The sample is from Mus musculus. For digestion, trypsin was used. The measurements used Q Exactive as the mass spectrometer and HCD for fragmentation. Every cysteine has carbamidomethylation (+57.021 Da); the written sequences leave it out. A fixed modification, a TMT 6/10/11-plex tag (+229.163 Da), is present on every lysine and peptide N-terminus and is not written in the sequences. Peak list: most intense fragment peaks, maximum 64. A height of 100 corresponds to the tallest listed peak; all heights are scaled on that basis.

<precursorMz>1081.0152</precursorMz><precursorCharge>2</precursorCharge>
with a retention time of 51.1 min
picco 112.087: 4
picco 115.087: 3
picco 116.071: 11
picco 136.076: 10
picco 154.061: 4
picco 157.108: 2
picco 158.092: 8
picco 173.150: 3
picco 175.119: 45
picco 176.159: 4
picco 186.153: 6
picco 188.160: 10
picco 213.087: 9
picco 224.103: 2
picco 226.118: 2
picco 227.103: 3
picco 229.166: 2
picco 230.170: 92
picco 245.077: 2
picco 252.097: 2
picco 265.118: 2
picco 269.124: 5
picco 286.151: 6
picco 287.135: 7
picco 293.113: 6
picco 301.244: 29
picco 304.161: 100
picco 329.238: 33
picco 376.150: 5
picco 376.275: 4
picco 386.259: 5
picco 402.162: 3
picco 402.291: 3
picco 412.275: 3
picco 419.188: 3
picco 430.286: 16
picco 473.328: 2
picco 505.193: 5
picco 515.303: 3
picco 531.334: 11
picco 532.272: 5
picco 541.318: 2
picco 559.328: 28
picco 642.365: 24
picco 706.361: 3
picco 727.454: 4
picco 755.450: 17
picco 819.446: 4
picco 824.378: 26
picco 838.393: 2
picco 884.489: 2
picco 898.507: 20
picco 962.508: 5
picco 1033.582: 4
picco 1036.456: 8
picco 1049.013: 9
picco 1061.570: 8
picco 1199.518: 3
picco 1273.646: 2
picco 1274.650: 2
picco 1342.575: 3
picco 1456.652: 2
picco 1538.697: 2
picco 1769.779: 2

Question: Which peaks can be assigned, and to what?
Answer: y1 +R (175.119) | y2 +E (304.161) | y3 +D (419.188) | y4 +L (532.272) | y6 +YE (824.378) | y8 +PD (1036.456) | y9 +Y (1199.518) | y10 +E[+14.0157] (1342.575) | b1 +V (329.238) | b2 +T (430.286) | b3 +E (559.328) | b4 +M[+15.9949] (706.361) | b5 +L (819.446) | b6 +E[+14.0157] (962.508) | y1-H2O (157.108) | y1-NH3 (158.092) | y2-H2O (286.151) | y2-NH3 (287.135) | y3-NH3 (402.162) | y12-CH4SO (1538.697) | b2-H2O (412.275) | b3-H2O (541.318) | b4-CH4SO (642.365) | b5-CH4SO (755.450) | b6-CH4SO (898.507) | b7-CH4SO (1061.570) | b9-CH4SO (1273.646) | a1 (301.244) | a2 (402.291) | a3 (531.334) | parent-CH4SO++ (1049.013) | int PD (213.087) | int DE (245.077) | int YE-CO (265.118) | int YE (293.113) | int YPD (376.150) | int PDYE (505.193) | imm(R-NH3) (112.087) | imm(Y) (136.076) | cleaved tag (230.170) | b9-CH4SO isotope (1274.650)

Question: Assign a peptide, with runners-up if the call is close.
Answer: VTEM[+15.9949]LE[+14.0157]YPDYELDER (strong)

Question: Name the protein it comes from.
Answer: Titin (Ttn, A2ASS6), residues 31916 to 31930.

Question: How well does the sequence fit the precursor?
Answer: The expected m/z is 1081.0141, making the error +1.1 ppm.

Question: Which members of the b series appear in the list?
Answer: b1, b2, b3, b4, b5 and b6.